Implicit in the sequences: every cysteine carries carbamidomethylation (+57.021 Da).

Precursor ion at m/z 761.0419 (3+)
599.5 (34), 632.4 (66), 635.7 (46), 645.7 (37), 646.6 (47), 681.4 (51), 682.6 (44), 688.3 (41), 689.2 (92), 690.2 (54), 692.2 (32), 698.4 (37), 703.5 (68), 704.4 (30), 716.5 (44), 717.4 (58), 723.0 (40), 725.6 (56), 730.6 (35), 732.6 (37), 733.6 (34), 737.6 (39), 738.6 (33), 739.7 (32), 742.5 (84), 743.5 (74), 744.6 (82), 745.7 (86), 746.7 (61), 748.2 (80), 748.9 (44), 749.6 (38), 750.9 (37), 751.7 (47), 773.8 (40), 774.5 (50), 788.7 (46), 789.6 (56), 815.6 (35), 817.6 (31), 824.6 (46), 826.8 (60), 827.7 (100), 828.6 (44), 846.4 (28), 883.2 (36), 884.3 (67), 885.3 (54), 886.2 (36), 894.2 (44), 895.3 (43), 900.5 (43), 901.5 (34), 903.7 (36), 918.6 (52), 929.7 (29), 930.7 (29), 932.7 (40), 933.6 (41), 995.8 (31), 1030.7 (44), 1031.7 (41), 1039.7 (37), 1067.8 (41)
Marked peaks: 632.4: y6; 703.5: y7 +A; 918.6: y9 +NT; 826.8: y15²⁺; 704.4: y7 M+1
ID: HYTVEEW(ox)AAFINTASADVLK (15%); else H(ox)YTVEEWAAFINTASADVLK (15%); else something unlisted (70%)

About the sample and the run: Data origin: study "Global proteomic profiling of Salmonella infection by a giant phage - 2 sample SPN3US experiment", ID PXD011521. Proteins were subjected to digestion with trypsin. Which instrument? LTQ Orbitrap Velos. Expect fragment mass errors of up to 0.5 m/z.